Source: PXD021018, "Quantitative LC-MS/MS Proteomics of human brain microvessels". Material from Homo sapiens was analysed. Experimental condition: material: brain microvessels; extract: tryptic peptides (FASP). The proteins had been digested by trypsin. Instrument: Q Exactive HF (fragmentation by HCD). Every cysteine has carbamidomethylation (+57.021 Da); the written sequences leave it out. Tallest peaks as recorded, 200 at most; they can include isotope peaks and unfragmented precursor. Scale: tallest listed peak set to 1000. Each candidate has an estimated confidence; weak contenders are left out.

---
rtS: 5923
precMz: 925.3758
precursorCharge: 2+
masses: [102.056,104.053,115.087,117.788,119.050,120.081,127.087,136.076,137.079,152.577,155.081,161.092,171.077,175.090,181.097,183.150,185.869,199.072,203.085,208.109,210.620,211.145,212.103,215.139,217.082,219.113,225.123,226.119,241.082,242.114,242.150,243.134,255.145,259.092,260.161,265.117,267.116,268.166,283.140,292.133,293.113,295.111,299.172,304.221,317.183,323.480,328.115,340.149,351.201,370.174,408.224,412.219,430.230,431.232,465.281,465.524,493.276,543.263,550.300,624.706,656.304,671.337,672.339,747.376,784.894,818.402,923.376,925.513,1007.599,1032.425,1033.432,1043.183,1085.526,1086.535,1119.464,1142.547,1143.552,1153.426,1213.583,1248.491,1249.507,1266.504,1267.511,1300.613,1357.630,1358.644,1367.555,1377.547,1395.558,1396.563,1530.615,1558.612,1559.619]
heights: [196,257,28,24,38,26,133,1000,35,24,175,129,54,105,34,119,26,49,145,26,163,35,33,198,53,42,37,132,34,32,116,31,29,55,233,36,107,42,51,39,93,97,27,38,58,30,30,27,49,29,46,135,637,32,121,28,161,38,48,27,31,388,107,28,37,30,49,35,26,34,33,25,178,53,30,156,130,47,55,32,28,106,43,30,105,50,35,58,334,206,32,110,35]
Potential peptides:
1) ELDDYREESEEYMAA | 85%
2) something unlisted | 15%
PTMs: none
Theoretical neutral mass: 1848.7360 Da
Bond coverage: 6 of 14
Protein match: Occludin (OCLN, Q16625)
Position in protein: 463-477
Neutral mass: 1848.737 Da
Cleavage: one end was not made by the enzyme
Order taken from the database: E1-L2, Y5-E10
Assigned peaks:
102.06	a_1
104.05	imm M
136.08	imm Y
137.08	imm Y isotope
161.09	y_2
215.14	a_2
225.12	b_2-H2O
243.13	b_2
292.13	y_3
340.15	b_3-H2O
1032.43	b_8-H2O
1033.43	b_8-H2O isotope
1119.46	b_9-H2O
1248.49	b_10-H2O
1266.50	b_10
1267.51	b_10 isotope
1367.56	a_11
1377.55	y_11
1395.56	b_11
1396.56	b_11 isotope
1530.62	a_12
1558.61	b_12
1559.62	b_12 isotope